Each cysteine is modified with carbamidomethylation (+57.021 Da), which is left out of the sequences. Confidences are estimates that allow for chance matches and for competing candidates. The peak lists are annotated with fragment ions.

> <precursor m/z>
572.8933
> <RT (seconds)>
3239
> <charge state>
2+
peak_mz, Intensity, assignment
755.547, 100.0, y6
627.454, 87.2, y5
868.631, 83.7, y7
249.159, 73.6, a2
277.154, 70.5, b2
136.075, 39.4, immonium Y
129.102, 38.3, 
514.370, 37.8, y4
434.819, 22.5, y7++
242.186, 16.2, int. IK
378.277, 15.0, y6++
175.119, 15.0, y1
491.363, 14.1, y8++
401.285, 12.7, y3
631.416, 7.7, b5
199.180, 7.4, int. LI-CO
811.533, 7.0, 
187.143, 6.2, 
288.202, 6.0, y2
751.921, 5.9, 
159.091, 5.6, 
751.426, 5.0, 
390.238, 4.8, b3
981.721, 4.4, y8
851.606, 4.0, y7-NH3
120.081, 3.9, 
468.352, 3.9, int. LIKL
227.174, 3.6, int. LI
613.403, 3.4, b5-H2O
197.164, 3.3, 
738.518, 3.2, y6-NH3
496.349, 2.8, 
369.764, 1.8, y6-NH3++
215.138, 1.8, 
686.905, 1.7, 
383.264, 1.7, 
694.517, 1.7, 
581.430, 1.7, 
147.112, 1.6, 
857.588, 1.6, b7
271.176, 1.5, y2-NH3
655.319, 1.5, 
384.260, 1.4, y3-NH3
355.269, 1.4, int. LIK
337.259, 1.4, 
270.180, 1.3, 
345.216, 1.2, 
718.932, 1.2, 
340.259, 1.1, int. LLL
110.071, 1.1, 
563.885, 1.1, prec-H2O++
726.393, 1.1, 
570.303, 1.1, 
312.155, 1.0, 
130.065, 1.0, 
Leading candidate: YLIKLLLLR [0.99]
PTMs: none
Formula: C57H101N13O11
Backbone bonds with an ion: 8 of 8
Measured neutral mass: 1143.772 Da
Order not fixed by the main ion series: none

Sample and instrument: Sample origin: Homo sapiens. The digestion used trypsin. Fragmentation used: HCD.